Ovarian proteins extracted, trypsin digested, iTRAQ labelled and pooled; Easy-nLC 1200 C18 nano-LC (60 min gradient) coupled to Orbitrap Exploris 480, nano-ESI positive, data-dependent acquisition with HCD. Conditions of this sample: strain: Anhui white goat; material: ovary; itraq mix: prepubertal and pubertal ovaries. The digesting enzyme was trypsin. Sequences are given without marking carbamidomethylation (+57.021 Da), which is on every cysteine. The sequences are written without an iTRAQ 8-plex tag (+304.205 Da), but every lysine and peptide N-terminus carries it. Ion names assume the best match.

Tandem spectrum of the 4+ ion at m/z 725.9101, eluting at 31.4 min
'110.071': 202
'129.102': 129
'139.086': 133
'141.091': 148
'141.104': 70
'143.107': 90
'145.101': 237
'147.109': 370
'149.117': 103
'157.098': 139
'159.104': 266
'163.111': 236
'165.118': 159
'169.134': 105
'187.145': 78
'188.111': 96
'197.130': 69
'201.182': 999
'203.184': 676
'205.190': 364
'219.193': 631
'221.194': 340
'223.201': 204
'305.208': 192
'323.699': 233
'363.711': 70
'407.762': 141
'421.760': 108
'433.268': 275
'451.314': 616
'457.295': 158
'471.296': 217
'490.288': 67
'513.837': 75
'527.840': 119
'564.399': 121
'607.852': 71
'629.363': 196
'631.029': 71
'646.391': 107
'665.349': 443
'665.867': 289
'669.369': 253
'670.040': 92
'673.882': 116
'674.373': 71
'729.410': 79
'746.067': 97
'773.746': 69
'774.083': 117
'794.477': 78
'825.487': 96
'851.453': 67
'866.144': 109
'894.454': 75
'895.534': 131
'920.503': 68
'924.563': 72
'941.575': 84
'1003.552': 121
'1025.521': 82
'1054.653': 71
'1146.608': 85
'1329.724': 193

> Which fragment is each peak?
[(451.314, "y(1) +K"), (564.399, "y(2) +I"), (794.477, "y(4) +ET"), (895.534, "y(5) +T"), (433.268, "b(1) +Q"), (490.288, "b(2) +G"), (646.391, "b(3) +R"), (323.699, "b(3)^2"), (421.760, "b(5)^2 +PV"), (941.575, "b(6) +V"), (471.296, "b(6)^2"), (1054.653, "b(7) +I"), (527.840, "b(7)^2"), (607.852, "b(8)^2 +C"), (1329.724, "b(9) +D"), (631.029, "b(11)^3 +KE"), (1003.552, "b(12)^2 +D"), (669.369, "b(12)^3"), (746.067, "b(14)^3 +TE"), (629.363, "b(3)-NH3"), (363.711, "b(4)-NH3^2"), (825.487, "b(5)-NH3"), (924.563, "b(6)-NH3")]

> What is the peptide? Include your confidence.
QGRPVVICDKEDTETIK, 99%

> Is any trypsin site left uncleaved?
1 left uncut: after K10.

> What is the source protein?
Glutamine--fructose-6-phosphate aminotransferase [isomerizing] 1 (A0A8C2NXJ3), residues 631 to 647 (shared; other genes: 3).

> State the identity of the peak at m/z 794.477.
m/z 794.477 corresponds to y(4), i.e. the last 4 residues (ETIK), charge 1+.